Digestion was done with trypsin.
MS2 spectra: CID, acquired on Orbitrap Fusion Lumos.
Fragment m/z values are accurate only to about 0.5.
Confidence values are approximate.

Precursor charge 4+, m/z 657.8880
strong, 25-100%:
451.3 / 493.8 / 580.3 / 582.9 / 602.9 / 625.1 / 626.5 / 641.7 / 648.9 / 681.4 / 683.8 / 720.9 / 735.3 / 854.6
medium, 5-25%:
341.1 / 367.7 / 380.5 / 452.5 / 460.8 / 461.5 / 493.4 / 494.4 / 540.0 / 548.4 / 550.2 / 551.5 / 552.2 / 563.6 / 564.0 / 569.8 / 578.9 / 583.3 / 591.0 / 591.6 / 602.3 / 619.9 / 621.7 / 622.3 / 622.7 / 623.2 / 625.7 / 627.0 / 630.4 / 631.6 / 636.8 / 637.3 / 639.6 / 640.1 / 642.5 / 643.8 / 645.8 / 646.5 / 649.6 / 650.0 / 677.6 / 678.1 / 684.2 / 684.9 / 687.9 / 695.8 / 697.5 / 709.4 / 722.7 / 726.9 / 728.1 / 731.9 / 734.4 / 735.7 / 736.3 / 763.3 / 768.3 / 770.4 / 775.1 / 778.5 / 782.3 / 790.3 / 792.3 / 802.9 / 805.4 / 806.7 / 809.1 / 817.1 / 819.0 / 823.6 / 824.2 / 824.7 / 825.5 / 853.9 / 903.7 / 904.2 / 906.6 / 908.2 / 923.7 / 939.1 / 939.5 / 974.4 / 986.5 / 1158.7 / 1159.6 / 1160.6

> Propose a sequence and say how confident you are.
#1 (tmtpro)-ALVSGK(tmtpro)PAESSAVAATEK(tmtpro) | 99%

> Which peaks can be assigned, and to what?
451.3 y1 | 452.5 y1 M+1 | 580.3 y2 | 582.9 b6^2 | 648.9 y10^2 | 681.4 y3 | 734.4 y4-H2O | 775.1 b10^2 | 823.6 y5 | 903.7 b13^2 | 939.1 b14^2

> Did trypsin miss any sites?
None present.